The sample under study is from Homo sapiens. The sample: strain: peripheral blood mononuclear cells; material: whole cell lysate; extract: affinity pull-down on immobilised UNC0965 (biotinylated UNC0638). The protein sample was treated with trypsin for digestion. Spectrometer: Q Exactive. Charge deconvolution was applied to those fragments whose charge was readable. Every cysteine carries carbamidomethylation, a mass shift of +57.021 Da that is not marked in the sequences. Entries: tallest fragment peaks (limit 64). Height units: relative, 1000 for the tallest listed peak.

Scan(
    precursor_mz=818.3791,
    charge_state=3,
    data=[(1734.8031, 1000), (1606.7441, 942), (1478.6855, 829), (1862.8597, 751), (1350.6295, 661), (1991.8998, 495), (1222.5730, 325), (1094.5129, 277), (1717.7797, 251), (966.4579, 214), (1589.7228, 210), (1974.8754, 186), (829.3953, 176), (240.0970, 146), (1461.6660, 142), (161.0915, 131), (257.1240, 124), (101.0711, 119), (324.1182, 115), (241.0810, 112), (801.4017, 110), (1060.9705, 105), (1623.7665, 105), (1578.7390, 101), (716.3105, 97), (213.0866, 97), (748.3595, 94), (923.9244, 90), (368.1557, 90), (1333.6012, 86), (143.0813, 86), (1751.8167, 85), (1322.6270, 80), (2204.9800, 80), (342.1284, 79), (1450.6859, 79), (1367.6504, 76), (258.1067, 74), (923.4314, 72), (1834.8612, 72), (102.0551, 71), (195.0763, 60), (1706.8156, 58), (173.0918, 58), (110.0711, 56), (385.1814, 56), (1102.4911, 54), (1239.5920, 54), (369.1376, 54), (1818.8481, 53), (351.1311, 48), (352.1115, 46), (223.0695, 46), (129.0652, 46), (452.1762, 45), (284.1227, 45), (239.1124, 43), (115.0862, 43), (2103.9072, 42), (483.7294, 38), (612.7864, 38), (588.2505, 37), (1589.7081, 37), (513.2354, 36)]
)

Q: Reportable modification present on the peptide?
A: No modification to report.

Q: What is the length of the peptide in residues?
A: 21 amino acid residues.

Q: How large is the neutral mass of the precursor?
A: 2452.115 Da, i.e. (m/z − 1.00728) × 3.

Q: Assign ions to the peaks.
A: y(2) +AA at 161.09; b(5) at 588.25; b(6) +Q at 716.31; b(7) +L at 829.40; b(8) +H at 966.46; b(8)^2 at 483.73; b(9) +Q at 1094.51; b(10) +Q at 1222.57; b(11) +Q at 1350.63; b(12) +Q at 1478.69; b(13) +Q at 1606.74; b(14) +Q at 1734.80; b(15) +Q at 1862.86; b(16) +E at 1991.90; b(17)^2 +E at 1060.97; y(2)-H2O at 143.08; b(11)-NH3 at 1333.60; b(12)-NH3 at 1461.67; b(13)-NH3 at 1589.72; b(14)-NH3 at 1717.78; b(16)-NH3 at 1974.88; b(17)-NH3 at 2103.91; b(18)-NH3 at 2204.98; b(18)-H2O^2 at 1102.49; a(7) at 801.40; a(11) at 1322.63; a(12) at 1450.69; a(13) at 1578.74; a(14) at 1706.82; a(15) at 1834.86; int(TA) at 173.09; int(EQ-H2O) at 240.10; int(QQ) at 257.12; int(EQ) at 258.11; int(QQQ) at 385.18; imm(Q) at 101.07; imm(E) at 102.06; imm(H) at 110.07

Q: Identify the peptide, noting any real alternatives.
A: RAACEQLHQQQQQQQEETAAA (confidence 0.99)

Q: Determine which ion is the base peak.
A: At m/z 1734.8031 the ion is b(14), which denotes the first 14 residues (RAACEQLHQQQQQQ), charge 1+.

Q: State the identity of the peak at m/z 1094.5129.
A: The ion b(9) gives the peak at m/z 1094.5129; it corresponds to the first 9 residues (RAACEQLHQ), charge 1+.